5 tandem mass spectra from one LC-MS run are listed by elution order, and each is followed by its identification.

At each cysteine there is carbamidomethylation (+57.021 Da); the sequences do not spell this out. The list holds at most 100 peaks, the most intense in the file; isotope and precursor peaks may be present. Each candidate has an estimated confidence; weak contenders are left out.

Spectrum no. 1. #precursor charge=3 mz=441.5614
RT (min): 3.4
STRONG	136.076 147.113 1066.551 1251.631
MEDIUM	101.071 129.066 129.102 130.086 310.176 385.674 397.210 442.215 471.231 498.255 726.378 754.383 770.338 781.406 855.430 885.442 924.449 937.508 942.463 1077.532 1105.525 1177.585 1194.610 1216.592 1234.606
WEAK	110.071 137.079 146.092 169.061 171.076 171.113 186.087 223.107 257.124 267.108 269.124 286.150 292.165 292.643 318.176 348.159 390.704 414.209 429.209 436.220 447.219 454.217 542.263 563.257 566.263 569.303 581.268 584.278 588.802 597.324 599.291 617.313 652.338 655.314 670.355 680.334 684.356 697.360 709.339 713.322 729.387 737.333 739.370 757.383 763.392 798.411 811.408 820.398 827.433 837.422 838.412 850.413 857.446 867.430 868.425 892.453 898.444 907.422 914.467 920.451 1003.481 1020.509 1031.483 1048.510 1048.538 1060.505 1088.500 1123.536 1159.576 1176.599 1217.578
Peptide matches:
#1 AGQERPSVTSYK: very high, 99%
Identified fragments:
147.113 → y1
310.176 → y2
397.210 → y3
498.255 → y4
597.324 → y5
684.356 → y6
781.406 → y7
937.508 → y8
1066.551 → y9
1194.610 → y10
1251.631 → y11
129.066 → b2
257.124 → b3
542.263 → b5
129.102 → y1-H2O
130.086 → y1-NH3
292.165 → y2-H2O
763.392 → y7-H2O
1048.538 → y9-H2O
1176.599 → y10-H2O
1177.585 → y10-NH3
588.802 → y10-H2O++
1234.606 → y11-NH3
617.313 → y11-H2O++
101.071 → a2
186.087 → int. GQ
286.150 → int. ER
414.209 → int. QER
471.231 → int. GQER
136.076 → imm Y
137.079 → imm Y isotope

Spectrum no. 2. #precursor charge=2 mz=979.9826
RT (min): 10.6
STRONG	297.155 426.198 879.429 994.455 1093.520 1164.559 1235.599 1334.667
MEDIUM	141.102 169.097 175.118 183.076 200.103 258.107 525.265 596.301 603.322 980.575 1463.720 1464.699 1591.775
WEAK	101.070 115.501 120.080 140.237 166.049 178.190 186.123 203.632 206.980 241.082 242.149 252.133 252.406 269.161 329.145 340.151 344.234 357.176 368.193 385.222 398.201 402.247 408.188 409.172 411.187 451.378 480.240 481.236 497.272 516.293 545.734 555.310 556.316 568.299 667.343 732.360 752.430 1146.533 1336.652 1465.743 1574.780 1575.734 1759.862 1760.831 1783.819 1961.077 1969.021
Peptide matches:
#1 AQPAQEVAAVDFESNNIR: very high, 99%
Identified fragments:
175.118 → y1
402.247 → y3
516.293 → y4
603.322 → y5
732.360 → y6
879.429 → y7
994.455 → y8
1093.520 → y9
1164.559 → y10
1235.599 → y11
1334.667 → y12
1463.720 → y13
1591.775 → y14
1759.862 → y16
200.103 → b2
297.155 → b3
368.193 → b4
385.222 → y3-NH3
183.076 → b2-NH3
269.161 → a3
141.102 → int. PA-CO
169.097 → int. PA
242.149 → int. VAA
258.107 → int. QE
329.145 → int. AQE
357.176 → int. QEV
426.198 → int. PAQE
525.265 → int. PAQEV
596.301 → int. PAQEVA
101.070 → imm Q
120.080 → imm F

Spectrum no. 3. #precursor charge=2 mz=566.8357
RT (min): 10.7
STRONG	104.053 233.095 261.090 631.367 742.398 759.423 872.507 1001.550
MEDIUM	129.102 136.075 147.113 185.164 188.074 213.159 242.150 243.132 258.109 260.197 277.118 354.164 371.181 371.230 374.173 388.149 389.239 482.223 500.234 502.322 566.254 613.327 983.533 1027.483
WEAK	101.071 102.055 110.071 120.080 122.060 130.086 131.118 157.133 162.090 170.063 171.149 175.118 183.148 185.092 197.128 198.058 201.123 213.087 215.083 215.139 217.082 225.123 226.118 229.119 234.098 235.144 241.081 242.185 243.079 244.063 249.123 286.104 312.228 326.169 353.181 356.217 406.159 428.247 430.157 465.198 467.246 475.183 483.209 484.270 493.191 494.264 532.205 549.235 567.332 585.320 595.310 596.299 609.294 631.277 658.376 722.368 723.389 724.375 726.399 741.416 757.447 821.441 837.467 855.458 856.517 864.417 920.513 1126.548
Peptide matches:
#1 IVVVLDSM(+15.99)IK: high, 90%
Identified fragments:
147.113 → y1
260.197 → y2
494.264 → y4
609.294 → y5
722.368 → y6
821.441 → y7
920.513 → y8
213.159 → b2
312.228 → b3
129.102 → y1-H2O
130.086 → y1-NH3
242.185 → y2-H2O
658.376 → y6-CH4SO
353.181 → y6-NH3++
757.447 → y7-CH4SO
856.517 → y8-CH4SO
855.458 → b8-H2O
185.164 → a2
104.053 → imm M

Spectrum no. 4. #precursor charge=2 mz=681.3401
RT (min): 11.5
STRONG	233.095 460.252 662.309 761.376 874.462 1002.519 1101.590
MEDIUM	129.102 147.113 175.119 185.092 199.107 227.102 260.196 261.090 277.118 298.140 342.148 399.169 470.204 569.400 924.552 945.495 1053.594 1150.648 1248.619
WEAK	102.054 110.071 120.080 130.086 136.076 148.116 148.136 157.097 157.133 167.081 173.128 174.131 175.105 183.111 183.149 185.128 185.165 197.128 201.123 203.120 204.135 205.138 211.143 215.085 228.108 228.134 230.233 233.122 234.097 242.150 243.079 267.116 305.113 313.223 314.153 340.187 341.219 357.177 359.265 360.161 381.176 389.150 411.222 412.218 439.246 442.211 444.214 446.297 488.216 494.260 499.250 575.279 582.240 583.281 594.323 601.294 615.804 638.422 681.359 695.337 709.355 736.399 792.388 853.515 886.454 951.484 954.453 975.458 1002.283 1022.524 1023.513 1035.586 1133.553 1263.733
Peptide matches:
#1 EMVGALVSDGLDR: very high, 99%
Identified fragments:
175.119 → y1
460.252 → y4
575.279 → y5
662.309 → y6
761.376 → y7
874.462 → y8
945.495 → y9
1002.519 → y10
1101.590 → y11
261.090 → b2
360.161 → b3
488.216 → b5
601.294 → b6
243.079 → b2-H2O
342.148 → b3-H2O
399.169 → b4-H2O
470.204 → b5-H2O
102.054 → a1
233.095 → a2
129.102 → int. VG-CO
157.097 → int. VG
157.133 → int. AL-CO
185.128 → int. AL
228.134 → int. VGA
242.150 → int. GAL
341.219 → int. VGAL
234.097 → a2 isotope

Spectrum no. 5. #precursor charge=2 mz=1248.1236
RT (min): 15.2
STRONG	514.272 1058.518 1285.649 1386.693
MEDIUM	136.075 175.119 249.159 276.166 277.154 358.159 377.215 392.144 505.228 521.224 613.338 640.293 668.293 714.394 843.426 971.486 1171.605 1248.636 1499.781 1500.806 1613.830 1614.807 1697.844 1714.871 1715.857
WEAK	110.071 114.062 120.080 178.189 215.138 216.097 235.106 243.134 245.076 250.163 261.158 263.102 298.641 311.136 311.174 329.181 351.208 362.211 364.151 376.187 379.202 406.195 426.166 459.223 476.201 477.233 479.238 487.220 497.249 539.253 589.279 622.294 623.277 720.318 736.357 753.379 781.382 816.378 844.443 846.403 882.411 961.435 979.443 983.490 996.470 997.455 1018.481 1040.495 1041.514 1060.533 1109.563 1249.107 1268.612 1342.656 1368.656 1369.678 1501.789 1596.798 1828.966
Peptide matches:
#1 YLEDFITNITNISQETVHTTR: very high, 99%
Identified fragments:
175.119 → y1
276.166 → y2
377.215 → y3
514.272 → y4
613.338 → y5
714.394 → y6
843.426 → y7
971.486 → y8
1058.518 → y9
1171.605 → y10
1285.649 → y11
1386.693 → y12
1499.781 → y13
1613.830 → y14
1714.871 → y15
277.154 → b2
406.195 → b3
521.224 → b4
668.293 → b5
781.382 → b6
882.411 → b7
996.470 → b8
1109.563 → b9
497.249 → y4-NH3
1040.495 → y9-H2O
1268.612 → y11-NH3
1369.678 → y12-NH3
1596.798 → y14-NH3
1697.844 → y15-NH3
979.443 → b8-NH3
249.159 → a2
640.293 → a5
753.379 → a6
215.138 → int. IT
216.097 → int. TN
235.106 → int. DF-CO
243.134 → int. LE
245.076 → int. ED
261.158 → int. FI
263.102 → int. DF
311.174 → int. ITN-H2O
329.181 → int. ITN
358.159 → int. LED
376.187 → int. DFI
392.144 → int. EDF
477.233 → int. DFIT
505.228 → int. LEDF
110.071 → imm H
120.080 → imm F
136.075 → imm Y
250.163 → a2 isotope

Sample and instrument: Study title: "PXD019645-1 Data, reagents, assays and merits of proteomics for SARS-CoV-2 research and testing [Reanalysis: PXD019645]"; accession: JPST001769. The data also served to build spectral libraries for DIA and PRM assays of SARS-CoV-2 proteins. Proteins were proteolysed with trypsin. Tandem mass spectra were obtained on Orbitrap Fusion Lumos.